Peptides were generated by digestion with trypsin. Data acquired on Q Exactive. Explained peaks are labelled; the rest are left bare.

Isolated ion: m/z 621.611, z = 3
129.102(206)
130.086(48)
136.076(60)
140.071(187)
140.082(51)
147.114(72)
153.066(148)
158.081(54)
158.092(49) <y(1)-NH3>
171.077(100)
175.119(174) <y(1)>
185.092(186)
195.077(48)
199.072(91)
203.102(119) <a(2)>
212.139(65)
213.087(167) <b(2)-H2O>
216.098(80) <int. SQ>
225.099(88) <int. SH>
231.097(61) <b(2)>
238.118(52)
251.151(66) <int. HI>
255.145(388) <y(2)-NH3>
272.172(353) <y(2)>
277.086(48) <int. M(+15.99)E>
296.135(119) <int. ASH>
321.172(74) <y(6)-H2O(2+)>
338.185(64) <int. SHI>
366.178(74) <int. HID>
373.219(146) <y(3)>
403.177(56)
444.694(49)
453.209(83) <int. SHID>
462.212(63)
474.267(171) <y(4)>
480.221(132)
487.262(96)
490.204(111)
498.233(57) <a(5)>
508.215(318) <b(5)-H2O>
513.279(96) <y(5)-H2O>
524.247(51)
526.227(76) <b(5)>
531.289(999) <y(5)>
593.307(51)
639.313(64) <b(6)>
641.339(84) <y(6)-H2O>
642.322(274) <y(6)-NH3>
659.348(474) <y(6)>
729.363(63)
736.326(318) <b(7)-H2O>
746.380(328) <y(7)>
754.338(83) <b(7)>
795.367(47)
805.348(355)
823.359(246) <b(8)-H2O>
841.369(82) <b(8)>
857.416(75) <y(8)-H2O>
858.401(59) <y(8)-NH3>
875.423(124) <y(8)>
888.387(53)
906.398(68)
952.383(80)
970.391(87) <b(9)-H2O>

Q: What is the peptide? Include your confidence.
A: ETASHIDSM(+15.99)ESQGTTPR - 99%

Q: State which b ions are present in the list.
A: b2, b5, b6, b7 and b8.

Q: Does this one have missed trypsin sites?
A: It has none.